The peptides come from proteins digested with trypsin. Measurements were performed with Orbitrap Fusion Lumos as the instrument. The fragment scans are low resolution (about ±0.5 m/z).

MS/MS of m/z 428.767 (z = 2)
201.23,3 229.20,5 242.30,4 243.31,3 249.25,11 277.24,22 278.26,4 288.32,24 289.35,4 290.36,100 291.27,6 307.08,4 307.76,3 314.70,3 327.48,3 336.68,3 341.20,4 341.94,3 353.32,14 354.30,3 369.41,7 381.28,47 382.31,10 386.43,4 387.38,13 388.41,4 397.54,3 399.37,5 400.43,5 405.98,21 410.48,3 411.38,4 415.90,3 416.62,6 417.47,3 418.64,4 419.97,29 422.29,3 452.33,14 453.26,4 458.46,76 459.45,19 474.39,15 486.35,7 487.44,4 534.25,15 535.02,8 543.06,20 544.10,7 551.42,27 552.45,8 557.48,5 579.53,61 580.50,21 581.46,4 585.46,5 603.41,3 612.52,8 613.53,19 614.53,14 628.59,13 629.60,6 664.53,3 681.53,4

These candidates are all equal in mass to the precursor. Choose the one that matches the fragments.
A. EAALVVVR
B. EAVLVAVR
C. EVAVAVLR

Candidate C.

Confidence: 99%
Peak assignments:
458.46 y4
381.28 b4-H2O
419.97 p-H2O(2+)
551.42 b6-H2O
288.32 y2
459.45 y4 13C
452.33 b5-H2O
387.38 y3
628.59 y6
382.31 b4-H2O 13C
552.45 b6-H2O 13C
369.41 y3-H2O
629.60 y6 13C
557.48 y5
399.37 b4
229.20 b2
453.26 b5-H2O 13C
388.41 y3 13C
664.53 b7-H2O
201.23 a2